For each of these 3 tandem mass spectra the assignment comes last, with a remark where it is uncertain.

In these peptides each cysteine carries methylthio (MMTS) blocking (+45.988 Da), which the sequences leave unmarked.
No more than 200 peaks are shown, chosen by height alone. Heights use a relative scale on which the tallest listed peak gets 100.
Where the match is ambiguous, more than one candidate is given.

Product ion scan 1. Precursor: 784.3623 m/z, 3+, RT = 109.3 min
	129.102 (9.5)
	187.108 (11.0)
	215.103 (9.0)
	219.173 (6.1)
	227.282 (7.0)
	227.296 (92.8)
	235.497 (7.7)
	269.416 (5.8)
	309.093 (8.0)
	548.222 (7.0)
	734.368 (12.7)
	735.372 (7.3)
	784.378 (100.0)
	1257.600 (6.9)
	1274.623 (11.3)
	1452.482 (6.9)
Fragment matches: y8 734.368 | y13 1274.623 | b2 215.103 | y1-H2O 129.102 | y13-NH3 1257.600 | a2 187.108 | y8 isotope 735.372
Suggested sequence: DVLEACEASIPLNSEGSTPSSAK - tentative

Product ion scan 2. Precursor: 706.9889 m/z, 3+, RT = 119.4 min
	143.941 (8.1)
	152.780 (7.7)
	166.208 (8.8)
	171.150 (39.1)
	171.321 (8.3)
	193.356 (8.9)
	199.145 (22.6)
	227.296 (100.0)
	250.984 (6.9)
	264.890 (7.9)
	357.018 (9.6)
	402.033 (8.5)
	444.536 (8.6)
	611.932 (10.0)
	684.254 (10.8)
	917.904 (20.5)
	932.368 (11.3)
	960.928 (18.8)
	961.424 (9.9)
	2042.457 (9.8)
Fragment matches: y6 684.254 | y8 932.368 | y16+++ 611.932 | y17++ 960.928 | b2 199.145 | a2 171.150 | y17++ isotope 961.424
Suggested sequence: VVSPGEEFDKVFTAMCEGK - tentative

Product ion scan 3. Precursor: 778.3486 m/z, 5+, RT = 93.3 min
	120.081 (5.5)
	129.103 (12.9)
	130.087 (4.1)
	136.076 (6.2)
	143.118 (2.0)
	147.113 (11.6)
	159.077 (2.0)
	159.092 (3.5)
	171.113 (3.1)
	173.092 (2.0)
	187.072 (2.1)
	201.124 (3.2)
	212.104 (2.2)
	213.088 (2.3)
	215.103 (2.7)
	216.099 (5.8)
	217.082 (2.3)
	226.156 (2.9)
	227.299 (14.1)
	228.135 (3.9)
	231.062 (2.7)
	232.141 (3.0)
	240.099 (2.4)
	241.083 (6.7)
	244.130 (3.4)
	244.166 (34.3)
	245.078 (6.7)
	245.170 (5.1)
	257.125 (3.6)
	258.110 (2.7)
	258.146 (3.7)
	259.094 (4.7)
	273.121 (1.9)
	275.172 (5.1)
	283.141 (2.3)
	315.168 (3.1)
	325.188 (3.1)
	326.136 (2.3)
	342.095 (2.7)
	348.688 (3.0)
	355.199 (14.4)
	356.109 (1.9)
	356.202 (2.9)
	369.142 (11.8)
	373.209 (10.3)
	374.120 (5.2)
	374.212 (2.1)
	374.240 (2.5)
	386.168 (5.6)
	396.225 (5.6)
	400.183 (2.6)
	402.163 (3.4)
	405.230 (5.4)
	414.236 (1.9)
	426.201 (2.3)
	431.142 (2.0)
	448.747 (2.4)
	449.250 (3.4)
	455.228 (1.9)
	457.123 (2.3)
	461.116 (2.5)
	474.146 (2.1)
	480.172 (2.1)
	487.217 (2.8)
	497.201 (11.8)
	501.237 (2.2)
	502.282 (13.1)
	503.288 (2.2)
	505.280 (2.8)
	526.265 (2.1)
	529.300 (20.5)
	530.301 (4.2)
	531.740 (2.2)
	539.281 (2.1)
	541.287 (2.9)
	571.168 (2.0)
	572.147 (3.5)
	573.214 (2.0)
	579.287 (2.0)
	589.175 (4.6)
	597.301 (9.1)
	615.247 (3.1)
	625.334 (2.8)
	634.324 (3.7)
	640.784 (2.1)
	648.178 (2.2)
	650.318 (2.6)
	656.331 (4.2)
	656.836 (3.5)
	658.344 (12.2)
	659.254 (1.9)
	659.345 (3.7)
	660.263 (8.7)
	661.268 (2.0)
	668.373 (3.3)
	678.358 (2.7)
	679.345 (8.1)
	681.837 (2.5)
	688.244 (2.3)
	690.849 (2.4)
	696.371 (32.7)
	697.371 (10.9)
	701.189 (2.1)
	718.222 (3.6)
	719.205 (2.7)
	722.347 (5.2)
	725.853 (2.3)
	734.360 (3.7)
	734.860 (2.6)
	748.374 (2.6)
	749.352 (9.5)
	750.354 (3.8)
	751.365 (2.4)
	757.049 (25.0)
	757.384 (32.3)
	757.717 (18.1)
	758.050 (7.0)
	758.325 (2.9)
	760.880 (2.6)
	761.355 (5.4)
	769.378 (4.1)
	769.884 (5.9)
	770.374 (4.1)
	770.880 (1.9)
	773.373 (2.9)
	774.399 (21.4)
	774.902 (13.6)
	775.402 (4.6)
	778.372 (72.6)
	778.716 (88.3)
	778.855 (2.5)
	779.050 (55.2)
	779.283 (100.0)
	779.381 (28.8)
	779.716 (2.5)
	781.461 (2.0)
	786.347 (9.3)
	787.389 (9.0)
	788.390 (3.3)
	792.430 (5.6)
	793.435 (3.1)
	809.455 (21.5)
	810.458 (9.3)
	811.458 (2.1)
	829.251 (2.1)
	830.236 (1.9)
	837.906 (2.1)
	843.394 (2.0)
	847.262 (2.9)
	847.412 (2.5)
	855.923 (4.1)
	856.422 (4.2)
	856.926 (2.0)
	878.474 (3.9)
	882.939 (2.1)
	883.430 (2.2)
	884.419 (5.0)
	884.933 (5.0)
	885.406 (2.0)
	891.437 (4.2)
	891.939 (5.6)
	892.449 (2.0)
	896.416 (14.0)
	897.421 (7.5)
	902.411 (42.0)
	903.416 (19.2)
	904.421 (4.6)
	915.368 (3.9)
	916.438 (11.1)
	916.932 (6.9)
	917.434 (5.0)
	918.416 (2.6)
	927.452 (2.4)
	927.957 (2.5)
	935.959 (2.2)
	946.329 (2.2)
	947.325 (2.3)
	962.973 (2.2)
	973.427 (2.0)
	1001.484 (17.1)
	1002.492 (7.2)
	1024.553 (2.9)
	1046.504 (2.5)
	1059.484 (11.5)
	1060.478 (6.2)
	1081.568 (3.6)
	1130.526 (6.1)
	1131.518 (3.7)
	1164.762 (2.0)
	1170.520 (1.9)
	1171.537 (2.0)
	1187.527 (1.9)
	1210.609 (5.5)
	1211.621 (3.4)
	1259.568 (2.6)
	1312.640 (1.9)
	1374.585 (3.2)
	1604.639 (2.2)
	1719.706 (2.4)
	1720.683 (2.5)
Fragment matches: y1 147.113 | y2 244.166 | y3 373.209 | y5 529.300 | y6 658.344 | y7 787.389 | y8 902.411 | y9 1001.484 | y10 1130.526 | y11 1259.568 | y12 1374.585 | y14 1604.639 | b3 283.141 | b4 396.225 | b6 597.301 | b7 696.371 | b8 809.455 | b10 1024.553 | b11 1081.568 | b12 1210.609 | y1-H2O 129.103 | y1-NH3 130.087 | y2-H2O 226.156 | y3-H2O 355.199 | y7-H2O 769.378 | y16-H2O++ 915.368 | b6-H2O 579.287 | b7-H2O 678.358 | b7-NH3 679.345 | b8-NH3 792.430 | b9-H2O 878.474 | a7 668.373 | a8 781.461 | int. AV-CO 143.118 | int. SA 159.077 | int. AV 171.113 | int. AT 173.092 | int. GE 187.072 | int. LS 201.124 | int. PN 212.104 | int. VD 215.103 | int. SQ 216.099 | int. DE-CO 217.082 | int. NL 228.135 | int. DD 231.062 | int. EE-H2O 241.083 | int. AAT 244.130 | int. DE 245.078 | int. EE 259.094 | int. SQG 273.121 | int. NLS 315.168 | int. PNL 325.188 | int. DEE-H2O 356.109 | int. DEE 374.120 | int. SQGE 402.163 | int. LSNV 414.236 | int. DEEG 431.142 | int. DDDD 461.116 | int. QDDD 474.146 | int. PNLSN 526.265 | int. PNLSNV 625.334 | y2 isotope 245.170 | y3-H2O isotope 356.202 | y3 isotope 374.212 | y5 isotope 530.301 | y6 isotope 659.345 | b7 isotope 697.371 | y7-H2O isotope 770.374 | y7 isotope 788.390 | b8-NH3 isotope 793.435 | b8 isotope 810.458 | b8 2nd isotope 811.458 | y8 isotope 903.416 | y8 2nd isotope 904.421 | y9 isotope 1002.492 | b12 isotope 1211.621
Suggested sequence: APNLSNVISQGETSSAATAAAVQDDDDEEVDEEGVEPK - fairly confident

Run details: This sample is of Arabidopsis thaliana origin. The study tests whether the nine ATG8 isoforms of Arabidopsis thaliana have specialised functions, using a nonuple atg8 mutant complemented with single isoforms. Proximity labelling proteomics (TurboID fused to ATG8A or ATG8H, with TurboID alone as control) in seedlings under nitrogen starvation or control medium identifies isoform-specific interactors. The sample: strain: Col-0; material: seedlings, 7-day-old; extract: streptavidin pull-down of biotinylated proteins, on-bead trypsin digest. For digestion, trypsin was used. Instrument: Orbitrap Exploris 480 (fragmentation by HCD).